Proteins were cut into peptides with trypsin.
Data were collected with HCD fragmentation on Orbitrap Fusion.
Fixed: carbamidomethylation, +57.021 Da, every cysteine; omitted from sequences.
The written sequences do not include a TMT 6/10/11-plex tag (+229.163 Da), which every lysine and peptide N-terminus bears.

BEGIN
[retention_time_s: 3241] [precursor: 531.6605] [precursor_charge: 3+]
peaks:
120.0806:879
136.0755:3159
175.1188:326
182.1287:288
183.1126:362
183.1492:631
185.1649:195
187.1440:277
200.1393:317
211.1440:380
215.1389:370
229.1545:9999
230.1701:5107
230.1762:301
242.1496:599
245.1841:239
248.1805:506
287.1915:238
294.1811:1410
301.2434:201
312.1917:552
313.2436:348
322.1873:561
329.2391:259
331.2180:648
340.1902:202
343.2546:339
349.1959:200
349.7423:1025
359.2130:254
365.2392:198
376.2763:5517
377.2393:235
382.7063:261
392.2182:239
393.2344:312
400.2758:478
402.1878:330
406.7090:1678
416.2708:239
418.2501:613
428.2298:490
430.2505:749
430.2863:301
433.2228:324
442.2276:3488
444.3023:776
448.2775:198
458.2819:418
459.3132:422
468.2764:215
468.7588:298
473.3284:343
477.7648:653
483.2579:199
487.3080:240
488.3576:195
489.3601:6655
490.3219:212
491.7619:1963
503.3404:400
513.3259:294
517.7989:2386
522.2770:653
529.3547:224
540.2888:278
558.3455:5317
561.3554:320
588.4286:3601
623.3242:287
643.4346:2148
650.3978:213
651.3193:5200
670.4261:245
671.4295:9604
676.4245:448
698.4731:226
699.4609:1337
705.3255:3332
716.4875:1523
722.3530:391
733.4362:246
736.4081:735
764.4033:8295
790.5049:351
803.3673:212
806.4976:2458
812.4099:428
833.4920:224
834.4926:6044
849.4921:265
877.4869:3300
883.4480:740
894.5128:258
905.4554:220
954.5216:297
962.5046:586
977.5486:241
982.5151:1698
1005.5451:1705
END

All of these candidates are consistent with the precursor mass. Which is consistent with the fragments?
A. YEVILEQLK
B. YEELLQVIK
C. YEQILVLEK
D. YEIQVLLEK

B
How many b and y ions does each candidate match? 5 for A, 11 for B, 3 for C and 3 for D.

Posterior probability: 0.99
Peak identities: 136.0755 -> imm(Y), 230.1701 -> cleaved tag, 245.1841 -> y(2)(2+), 365.2392 -> a(1), 376.2763 -> y(1), 393.2344 -> b(1), 489.3601 -> y(2), 522.2770 -> b(2), 588.4286 -> y(3), 623.3242 -> a(3), 651.3193 -> b(3), 698.4731 -> y(4)-H2O, 699.4609 -> y(4)-NH3, 716.4875 -> y(4), 736.4081 -> a(4), 764.4033 -> b(4), 849.4921 -> a(5), 877.4869 -> b(5), 977.5486 -> a(6), 1005.5451 -> b(6)